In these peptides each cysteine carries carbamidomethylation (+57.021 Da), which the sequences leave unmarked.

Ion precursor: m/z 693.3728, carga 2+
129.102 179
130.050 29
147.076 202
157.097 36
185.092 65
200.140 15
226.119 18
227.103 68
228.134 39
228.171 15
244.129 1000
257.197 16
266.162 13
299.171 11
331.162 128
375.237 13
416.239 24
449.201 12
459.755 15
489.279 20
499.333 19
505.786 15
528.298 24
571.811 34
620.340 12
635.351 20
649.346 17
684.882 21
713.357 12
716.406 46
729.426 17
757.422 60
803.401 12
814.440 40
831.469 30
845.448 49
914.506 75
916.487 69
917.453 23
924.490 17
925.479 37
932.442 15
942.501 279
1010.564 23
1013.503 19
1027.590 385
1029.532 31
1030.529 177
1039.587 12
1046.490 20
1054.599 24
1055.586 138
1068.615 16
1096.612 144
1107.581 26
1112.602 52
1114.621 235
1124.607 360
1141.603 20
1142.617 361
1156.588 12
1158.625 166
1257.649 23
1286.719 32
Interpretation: KTIREEGQISPQ
Confidence in the match: near certain, 99%
Elemental formula: C58H100N18O21 | Calculated mass: 1384.7310 Da | Error: +0.0 ppm | Share of listed intensity explained: 72% | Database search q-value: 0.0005 | Precursor neutral mass: 1384.731 Da | Residues whose order the peaks leave open: I3-R4
What each peak is: {"147.076": "y1", "244.129": "y2", "331.162": "y3", "1156.588": "y10", "1257.649": "y11", "499.333": "b4", "757.422": "b6", "814.440": "b7", "942.501": "b8", "1055.586": "b9", "528.298": "b9++", "1142.617": "b10", "571.811": "b10++", "620.340": "b11++", "130.050": "y1-NH3", "226.119": "y2-H2O", "227.103": "y2-NH3", "924.490": "b8-H2O", "925.479": "b8-NH3", "1124.607": "b10-H2O", "729.426": "a6", "914.506": "a8", "1027.590": "a9", "1114.621": "a10", "157.097": "int. SP-CO", "185.092": "int. SP", "299.171": "int. GQI"}

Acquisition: Sample from Caenorhabditis elegans. Conditions of this sample: strain: syp-4::ha(ie29); gfp::cosa-1(meIs8); genotype: HA-tagged SYP-4, GFP-tagged COSA-1; material: meiotic nuclei from germline; time: young adult (48 hours after L1); medium: peptone-enriched nematode growth medium with E. coli OP50; treatment: bait: anti-HA antibody (SYP-4::HA); extract: anti-HA immunoprecipitation, in-gel digestion. For digestion, chymotrypsin was used.